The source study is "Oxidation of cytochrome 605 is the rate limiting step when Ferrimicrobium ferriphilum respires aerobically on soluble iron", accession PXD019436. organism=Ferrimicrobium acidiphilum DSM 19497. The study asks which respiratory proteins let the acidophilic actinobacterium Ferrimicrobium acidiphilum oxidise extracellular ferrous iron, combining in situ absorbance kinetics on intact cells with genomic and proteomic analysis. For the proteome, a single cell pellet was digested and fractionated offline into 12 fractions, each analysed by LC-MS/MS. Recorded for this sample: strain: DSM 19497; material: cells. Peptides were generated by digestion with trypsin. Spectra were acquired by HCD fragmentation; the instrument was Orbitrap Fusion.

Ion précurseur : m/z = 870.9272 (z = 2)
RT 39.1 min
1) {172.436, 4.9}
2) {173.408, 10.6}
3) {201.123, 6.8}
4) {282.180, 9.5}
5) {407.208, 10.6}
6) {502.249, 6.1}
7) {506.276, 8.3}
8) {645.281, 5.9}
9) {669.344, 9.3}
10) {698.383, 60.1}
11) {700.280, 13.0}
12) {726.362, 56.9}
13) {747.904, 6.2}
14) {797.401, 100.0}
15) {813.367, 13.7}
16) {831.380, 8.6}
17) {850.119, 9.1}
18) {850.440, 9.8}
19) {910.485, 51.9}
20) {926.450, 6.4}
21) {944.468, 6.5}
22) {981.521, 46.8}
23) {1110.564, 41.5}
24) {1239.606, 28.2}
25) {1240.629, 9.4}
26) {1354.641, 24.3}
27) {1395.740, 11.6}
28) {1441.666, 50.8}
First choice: LSVSDEEAIAGYVMTR
Confidence: 99%
PTMs: none
Monoisotopic mass: 1739.8400 Da
Precursor mass error: -0.1 ppm
Intensity explained: 78%
Bond coverage: 12 of 15
From protein: PilZ domain protein (FEAC_09480, A0A0D8FVW9)
Residues: 169-184
Protein's organism: Ferrimicrobium acidiphilum
Neutral mass: 1739.840 Da
Order not fixed by the main ion series: L1-S2, M14-R16
Explained peaks:
797.401 y7
726.362 y6
910.485 y8
1441.666 y13
981.521 y9
1110.564 y10
1239.606 y11
1354.641 y12
813.367 b8-H2O
407.208 y3
282.180 b3-H2O
669.344 y5
831.380 b8
506.276 y4
201.123 b2
944.468 b9
926.450 b9-H2O
502.249 b5